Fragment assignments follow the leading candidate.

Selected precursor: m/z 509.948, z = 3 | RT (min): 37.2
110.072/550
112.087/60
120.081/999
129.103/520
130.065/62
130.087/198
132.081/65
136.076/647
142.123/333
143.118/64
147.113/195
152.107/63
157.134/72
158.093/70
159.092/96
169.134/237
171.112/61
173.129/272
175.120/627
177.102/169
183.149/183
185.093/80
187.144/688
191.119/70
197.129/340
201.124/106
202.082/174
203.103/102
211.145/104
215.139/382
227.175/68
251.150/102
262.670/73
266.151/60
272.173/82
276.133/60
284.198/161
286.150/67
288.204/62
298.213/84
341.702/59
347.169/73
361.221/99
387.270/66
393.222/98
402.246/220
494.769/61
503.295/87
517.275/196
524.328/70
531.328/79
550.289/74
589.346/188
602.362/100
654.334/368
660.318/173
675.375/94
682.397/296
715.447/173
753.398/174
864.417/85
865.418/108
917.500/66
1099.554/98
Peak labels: [(175.120, "y1 +R"), (402.246, "y4 +GLG"), (517.275, "y5 +D"), (654.334, "y6 +H"), (753.398, "y7 +V"), (1099.554, "y10 +AFQ"), (550.289, "y10^2"), (215.139, "b2 +IT"), (158.093, "y1-NH3"), (864.417, "y8-NH3"), (197.129, "b2-H2O"), (187.144, "a2"), (143.118, "int. GL-CO"), (171.112, "int. GL"), (185.093, "int. TT-H2O"), (203.103, "int. TT"), (276.133, "int. FQ"), (347.169, "int. AFQ"), (110.072, "immonium H"), (112.087, "immonium R-NH3"), (120.081, "immonium F")]
ID: ITTLAFQVHDGLGR (confidence 98%)
Modifications: none
Formula: C68H110N20O20
Theoretical neutral mass: 1526.8205 Da
Protein match: Membrane-bound glycerophospholipid O-acyltransferase 1 (Mboat1, Q8BH98)
Location: 148-161

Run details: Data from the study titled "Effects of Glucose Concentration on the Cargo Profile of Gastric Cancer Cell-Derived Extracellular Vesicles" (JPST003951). Organism of origin: Mus musculus. The study asks how glucose availability shapes the cargo of extracellular vesicles released by gastric cancer cells. GAN-KP mouse gastric cancer cells were cultured in normal glucose, high glucose or long-term high glucose (a model of chronic diabetes), and EVs from the conditioned media were profiled by proteomics and transcriptomics. Recorded for this sample: strain: GAN-KP gastric cancer cells; material: extracellular vesicles from conditioned medium. Proteolytic enzyme: trypsin. Spectra from Q Exactive.